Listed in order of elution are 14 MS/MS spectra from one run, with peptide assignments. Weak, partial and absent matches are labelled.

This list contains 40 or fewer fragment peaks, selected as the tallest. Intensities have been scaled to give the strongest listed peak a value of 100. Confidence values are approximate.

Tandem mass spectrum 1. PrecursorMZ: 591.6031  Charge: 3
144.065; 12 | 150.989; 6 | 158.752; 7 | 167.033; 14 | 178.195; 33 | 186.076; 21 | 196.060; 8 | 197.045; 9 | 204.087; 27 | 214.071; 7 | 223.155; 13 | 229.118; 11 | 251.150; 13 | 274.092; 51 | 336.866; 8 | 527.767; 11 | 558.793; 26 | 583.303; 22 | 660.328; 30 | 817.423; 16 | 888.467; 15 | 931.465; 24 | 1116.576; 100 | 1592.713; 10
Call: no confident match

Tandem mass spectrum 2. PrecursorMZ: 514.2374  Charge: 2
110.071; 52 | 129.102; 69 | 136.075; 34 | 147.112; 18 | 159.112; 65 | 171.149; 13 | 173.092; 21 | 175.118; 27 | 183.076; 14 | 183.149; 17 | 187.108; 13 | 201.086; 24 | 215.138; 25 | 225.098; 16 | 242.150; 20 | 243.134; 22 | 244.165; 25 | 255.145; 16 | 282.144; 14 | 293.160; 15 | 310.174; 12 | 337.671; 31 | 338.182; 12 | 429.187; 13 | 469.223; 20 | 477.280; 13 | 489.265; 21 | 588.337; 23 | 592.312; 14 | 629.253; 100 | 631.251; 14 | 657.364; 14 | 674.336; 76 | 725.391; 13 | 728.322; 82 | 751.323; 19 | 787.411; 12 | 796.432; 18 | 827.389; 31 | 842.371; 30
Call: EAVVC[Carbamidomethyl]MYR
Estimated probability: 99%
Precursor error: -2.4 ppm
Intensity explained: 35%
Protein's organism: Homo sapiens
Cleavage: one end was not made by the enzyme
Peak assignments: imm Y at 136.08, a2 at 173.09, y1 at 175.12, b2-H2O at 183.08, b2 at 201.09, b3-H2O at 282.14, y2 at 338.18, y3 at 469.22, y4 at 629.25, y5 at 728.32, y6 at 827.39

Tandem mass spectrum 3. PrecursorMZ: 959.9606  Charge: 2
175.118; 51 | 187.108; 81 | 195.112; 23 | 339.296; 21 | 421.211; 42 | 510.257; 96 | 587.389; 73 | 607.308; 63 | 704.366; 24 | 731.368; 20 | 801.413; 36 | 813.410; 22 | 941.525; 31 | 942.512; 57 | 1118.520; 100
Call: YSTLHTQSAEPPPPPEPA
Estimated probability: 90%
Precursor error: -2.2 ppm
Intensity explained: 63%
Protein's organism: Homo sapiens
Cleavage: one end was not made by the enzyme
Peak assignments: y2 at 187.11, internal PP at 195.11, internal EPPP at 421.21, y5 at 510.26, y6 at 607.31, y7 at 704.37, y8 at 801.41, b10 at 1118.52

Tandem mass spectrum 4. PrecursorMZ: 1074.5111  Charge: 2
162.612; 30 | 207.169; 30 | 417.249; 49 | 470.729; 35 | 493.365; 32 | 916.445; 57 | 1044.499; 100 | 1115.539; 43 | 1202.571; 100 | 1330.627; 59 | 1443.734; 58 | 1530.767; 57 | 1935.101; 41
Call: AAAESSTSLQSAGAGGGGVGDLER
Estimated probability: 90%
Precursor error: -0.7 ppm
Intensity explained: 59%
Protein's organism: Homo sapiens
Cleavage: one end was not made by the enzyme
Peak assignments: y3 at 417.25, y10 at 916.45, y12 at 1044.50, y13 at 1115.54, y14 at 1202.57, y15 at 1330.63

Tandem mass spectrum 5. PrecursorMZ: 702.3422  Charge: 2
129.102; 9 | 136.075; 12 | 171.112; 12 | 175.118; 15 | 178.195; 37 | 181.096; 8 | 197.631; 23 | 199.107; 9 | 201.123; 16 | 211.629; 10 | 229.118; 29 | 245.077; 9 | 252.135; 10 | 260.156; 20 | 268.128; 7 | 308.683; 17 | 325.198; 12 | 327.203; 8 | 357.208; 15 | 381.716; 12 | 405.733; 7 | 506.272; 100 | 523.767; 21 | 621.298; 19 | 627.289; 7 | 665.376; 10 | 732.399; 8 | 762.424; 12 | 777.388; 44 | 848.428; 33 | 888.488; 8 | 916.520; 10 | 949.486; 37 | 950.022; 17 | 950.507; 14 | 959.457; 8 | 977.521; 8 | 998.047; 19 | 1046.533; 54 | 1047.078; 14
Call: LDEPTAGVDPYAR
Estimated probability: 99%
Precursor error: -2.1 ppm
Intensity explained: 58%
Protein's organism: Homo sapiens
Cleavage: one end was not made by the enzyme
Peak assignments: imm Y at 136.08, internal PT-CO at 171.11, y1 at 175.12, internal PT-H2O at 181.10, internal PT at 199.11, a2 at 201.12, b2 at 229.12, internal DE at 245.08, y4 at 506.27, y10^2 at 523.77, y5 at 621.30, b6 at 627.29, y7 at 777.39, y8 at 848.43, y9 at 949.49, y10 at 1046.53

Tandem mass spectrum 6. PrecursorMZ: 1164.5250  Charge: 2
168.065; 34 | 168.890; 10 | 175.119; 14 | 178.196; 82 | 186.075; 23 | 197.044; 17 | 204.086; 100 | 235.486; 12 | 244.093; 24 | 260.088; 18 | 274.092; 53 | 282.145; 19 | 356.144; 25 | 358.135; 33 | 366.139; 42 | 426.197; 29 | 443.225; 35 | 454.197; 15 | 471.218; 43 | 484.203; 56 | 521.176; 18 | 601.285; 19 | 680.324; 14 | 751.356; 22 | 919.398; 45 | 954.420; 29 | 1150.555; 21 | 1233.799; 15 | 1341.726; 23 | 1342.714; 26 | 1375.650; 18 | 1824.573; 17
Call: AGDNIPEEQPVASTPTTVSDGEN
Estimated probability: 90%
Precursor error: -2.0 ppm
Intensity explained: 41%
Protein's organism: Homo sapiens
Cleavage: one end was not made by the enzyme
Peak assignments: b3 at 244.09, internal SDG at 260.09, internal PEE at 356.14, b4 at 358.14, a5 at 443.23, b5-NH3 at 454.20, b5 at 471.22, internal PEEQ at 484.20, y5 at 521.18, internal PTTVSD at 601.29, internal PEEQPV at 680.32, y9 at 919.40, b9 at 954.42, b11 at 1150.56

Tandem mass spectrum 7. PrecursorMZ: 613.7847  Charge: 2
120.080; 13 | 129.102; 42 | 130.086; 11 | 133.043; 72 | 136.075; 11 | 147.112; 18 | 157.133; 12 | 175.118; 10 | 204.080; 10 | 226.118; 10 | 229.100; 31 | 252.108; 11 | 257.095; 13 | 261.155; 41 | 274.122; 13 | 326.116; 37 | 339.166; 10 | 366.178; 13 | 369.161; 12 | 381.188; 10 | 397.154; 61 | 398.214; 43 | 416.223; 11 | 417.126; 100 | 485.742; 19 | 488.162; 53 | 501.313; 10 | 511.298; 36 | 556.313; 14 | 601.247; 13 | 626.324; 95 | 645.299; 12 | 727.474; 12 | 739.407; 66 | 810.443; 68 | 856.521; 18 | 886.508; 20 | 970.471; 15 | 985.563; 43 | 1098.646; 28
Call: C[Pyro-carbamidomethyl]LC[Carbamidomethyl]AIDIHNK
Estimated probability: 75%
Peak assignments: y1-H2O at 129.10, y1-NH3 at 130.09, imm C(cam) at 133.04, y1 at 147.11, a2 at 229.10, internal HN at 252.11, b2 at 257.10, y2 at 261.16, internal LC[Carbamidomethyl] at 274.12, internal DIH at 366.18, y3-NH3 at 381.19, y3 at 398.21, b3 at 417.13, y8^2 at 485.74, b4 at 488.16, y4 at 511.30, b5 at 601.25, y5 at 626.32, y6 at 739.41, y7 at 810.44, y8 at 970.47

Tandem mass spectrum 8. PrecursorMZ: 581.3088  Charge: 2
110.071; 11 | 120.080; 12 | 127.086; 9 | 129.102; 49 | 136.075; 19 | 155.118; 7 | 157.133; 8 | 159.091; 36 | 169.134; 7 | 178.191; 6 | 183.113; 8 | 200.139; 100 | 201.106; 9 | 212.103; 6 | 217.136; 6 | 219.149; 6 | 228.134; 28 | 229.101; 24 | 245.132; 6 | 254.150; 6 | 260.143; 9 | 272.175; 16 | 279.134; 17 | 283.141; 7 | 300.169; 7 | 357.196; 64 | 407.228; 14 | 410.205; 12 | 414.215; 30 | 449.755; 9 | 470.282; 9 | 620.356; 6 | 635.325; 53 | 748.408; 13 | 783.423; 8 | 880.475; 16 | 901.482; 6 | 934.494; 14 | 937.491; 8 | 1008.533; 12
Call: NIWIPMKPY
Estimated probability: 99%
Precursor error: -1.9 ppm
Intensity explained: 67%
Protein's organism: Homo sapiens
Cleavage: one end was not made by the enzyme
Peak assignments: imm Y at 136.08, imm W at 159.09, a2 at 200.14, internal PM-CO at 201.11, b2 at 228.13, internal PM at 229.10, internal MK at 260.14, internal IW-CO at 272.18, y2 at 279.13, internal IW at 300.17, internal PMK at 357.20, y3 at 407.23, b3 at 414.22, internal IPMK at 470.28, y5 at 635.33, y6 at 748.41, y7 at 934.49

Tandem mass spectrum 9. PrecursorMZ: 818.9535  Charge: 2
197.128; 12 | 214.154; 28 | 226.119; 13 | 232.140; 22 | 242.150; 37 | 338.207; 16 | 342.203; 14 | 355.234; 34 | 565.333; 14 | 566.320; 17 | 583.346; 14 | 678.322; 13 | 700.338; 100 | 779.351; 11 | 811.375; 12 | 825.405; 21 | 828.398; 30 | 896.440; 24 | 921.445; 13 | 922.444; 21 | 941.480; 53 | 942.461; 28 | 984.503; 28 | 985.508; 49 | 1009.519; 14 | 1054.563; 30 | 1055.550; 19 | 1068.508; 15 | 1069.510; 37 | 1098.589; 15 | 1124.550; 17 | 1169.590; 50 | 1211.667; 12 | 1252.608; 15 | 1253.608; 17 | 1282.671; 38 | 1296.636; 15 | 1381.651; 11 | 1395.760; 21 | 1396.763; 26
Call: QLLLDILQPQQN[Deamidated]GR
Estimated probability: 90%
Precursor error: -1.2 ppm
Intensity explained: 58%
Protein's organism: Homo sapiens
Peak assignments: a2 at 214.15, internal QP at 226.12, y2 at 232.14, b2 at 242.15, b3-NH3 at 338.21, internal LLD at 342.20, b3 at 355.23, b5-H2O at 565.33, b5-NH3 at 566.32, b5 at 583.35, y6 at 700.34, y7-NH3 at 811.38, y7 at 828.40, y8 at 941.48, y9 at 1054.56, y10 at 1169.59, y11 at 1282.67, y12 at 1395.76, y12+i at 1396.76

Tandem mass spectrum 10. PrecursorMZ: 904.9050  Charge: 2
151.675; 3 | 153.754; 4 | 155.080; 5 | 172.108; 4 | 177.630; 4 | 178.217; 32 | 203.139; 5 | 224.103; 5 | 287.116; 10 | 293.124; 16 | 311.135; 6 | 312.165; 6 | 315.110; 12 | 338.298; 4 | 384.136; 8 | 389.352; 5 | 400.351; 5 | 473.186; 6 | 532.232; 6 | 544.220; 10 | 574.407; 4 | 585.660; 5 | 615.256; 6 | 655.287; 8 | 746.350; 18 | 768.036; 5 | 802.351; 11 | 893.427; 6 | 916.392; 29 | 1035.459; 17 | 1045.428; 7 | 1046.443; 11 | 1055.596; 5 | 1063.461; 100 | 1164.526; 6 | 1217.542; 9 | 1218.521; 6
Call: HGPDTFFNFPGC[Carbamidomethyl]SAAAI
Estimated probability: 90%
Precursor error: -1.9 ppm
Intensity explained: 57%
Protein's organism: Homo sapiens
Cleavage: one end was not made by the enzyme
Peak assignments: internal GP at 155.08, y2 at 203.14, internal PGC[Carbamidomethyl] at 315.11, b9^2 at 532.23, internal PGC[Carbamidomethyl]SAA at 544.22, b6 at 655.29, y8 at 746.35, b7 at 802.35, y9 at 893.43, b8 at 916.39, b9-NH3 at 1046.44, b9 at 1063.46, b11 at 1217.54

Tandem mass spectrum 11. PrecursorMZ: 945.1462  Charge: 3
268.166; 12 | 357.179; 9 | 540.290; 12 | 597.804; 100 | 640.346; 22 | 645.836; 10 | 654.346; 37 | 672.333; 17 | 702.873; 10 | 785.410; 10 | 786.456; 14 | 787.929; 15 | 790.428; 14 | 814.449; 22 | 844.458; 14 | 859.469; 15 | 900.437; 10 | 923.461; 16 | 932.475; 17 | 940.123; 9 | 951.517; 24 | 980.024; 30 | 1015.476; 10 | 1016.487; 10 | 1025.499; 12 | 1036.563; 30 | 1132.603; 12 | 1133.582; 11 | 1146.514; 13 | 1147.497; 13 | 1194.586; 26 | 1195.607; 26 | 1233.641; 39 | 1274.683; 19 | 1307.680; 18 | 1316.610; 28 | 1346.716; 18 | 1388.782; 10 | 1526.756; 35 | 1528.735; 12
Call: AYIRPGGVHQDLPLGLMDDIYQFSK
Estimated probability: 99%
Precursor error: -3.6 ppm
Intensity explained: 61%
Protein's organism: Homo sapiens
Cleavage: one end was not made by the enzyme
Peak assignments: internal PLG at 268.17, internal QDL at 357.18, b10^2 at 540.29, b11^2 at 597.80, b6-H2O at 640.35, b12-NH3^2 at 645.84, b12^2 at 654.35, y5 at 672.33, b13^2 at 702.87, y6 at 785.41, a8 at 786.46, b15^2 at 787.93, b8 at 814.45, b16^2 at 844.46, y7 at 900.44, b9 at 951.52, y8 at 1015.48, b19-NH3^2 at 1016.49, y9 at 1146.51, b11 at 1194.59, b12 at 1307.68, y11 at 1316.61, y13 at 1526.76

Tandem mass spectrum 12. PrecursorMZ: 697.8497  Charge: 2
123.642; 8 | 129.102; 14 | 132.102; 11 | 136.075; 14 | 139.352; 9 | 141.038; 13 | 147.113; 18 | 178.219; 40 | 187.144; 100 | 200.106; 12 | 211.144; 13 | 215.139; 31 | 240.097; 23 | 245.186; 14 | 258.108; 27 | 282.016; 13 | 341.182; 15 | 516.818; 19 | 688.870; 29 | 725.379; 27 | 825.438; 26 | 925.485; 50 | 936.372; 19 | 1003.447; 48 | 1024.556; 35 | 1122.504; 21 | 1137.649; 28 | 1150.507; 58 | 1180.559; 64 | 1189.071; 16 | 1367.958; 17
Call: TLDSWRDEFLI
Estimated probability: 80%
Peak assignments: y1 at 132.10, a2 at 187.14, b2 at 215.14, y2 at 245.19, b8 at 1003.45, b9 at 1150.51, y9 at 1180.56

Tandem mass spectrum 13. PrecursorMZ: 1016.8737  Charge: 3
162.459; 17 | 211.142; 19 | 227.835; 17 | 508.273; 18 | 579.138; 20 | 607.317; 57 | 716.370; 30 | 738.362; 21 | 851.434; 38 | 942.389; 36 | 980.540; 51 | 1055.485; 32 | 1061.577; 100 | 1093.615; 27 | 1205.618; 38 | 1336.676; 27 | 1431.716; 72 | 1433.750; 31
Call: LSEPVLFLKPSTAYAPEGSPILMPAYTR
Estimated probability: 60%
Peak assignments: internal PI at 211.14, b5-H2O at 508.27, y5 at 607.32, y13^2 at 716.37, y6 at 738.36, y7 at 851.43, y9 at 1061.58, y11 at 1205.62, y13 at 1431.72

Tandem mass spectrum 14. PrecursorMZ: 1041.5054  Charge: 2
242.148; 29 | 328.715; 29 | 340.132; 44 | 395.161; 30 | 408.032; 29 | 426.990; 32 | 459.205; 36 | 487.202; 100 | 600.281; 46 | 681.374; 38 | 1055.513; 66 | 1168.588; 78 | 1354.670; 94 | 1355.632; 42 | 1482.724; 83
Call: C[Pyro-carbamidomethyl]PVFLQWLDC[Carbamidomethyl]VHQLQR
Estimated probability: 40%
Peak assignments: internal LQ at 242.15, b3 at 340.13, a4 at 459.21, b4 at 487.20, b5 at 600.28, y5 at 681.37, y8 at 1055.51, y9 at 1168.59, y10 at 1354.67, y11 at 1482.72

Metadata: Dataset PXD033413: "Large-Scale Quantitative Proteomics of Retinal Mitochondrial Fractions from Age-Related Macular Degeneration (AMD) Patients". The sample derives from Homo sapiens. Sample conditions: material: retinal pigment epithelium, organelle-enriched fraction; clinical group: early AMD (Minnesota Grading System stage 2). Digestion protease: trypsin. Instrument for these spectra: Orbitrap Fusion Lumos.